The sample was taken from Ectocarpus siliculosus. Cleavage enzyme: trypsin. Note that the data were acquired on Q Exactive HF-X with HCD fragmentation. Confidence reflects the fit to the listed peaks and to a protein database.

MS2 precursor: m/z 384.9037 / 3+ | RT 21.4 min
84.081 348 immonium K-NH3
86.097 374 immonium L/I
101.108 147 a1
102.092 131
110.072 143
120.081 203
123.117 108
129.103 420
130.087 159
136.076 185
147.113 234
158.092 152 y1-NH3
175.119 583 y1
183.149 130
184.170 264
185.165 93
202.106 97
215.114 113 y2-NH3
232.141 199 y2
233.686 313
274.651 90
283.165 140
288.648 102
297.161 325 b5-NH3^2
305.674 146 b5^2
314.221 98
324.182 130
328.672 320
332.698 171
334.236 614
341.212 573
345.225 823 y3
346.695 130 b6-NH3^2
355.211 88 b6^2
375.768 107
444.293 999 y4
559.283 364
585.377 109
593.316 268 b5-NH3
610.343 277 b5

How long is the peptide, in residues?
Its length is 10 residues.

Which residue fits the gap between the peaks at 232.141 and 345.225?
Taking the difference yields 113.084, in agreement with leucine or isoleucine (L/I), residue mass 113.084.

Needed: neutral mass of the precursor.
Neutral mass: 1151.689 Da; formula: (m/z − 1.00728) × 3.

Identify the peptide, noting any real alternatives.
KRPNNVVLGR (prob. 99%)

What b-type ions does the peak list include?
b5 and b6.

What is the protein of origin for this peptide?
Ribosome production factor 2 homolog (Esi_0138_0011, D7FJV0), residues 98 to 107.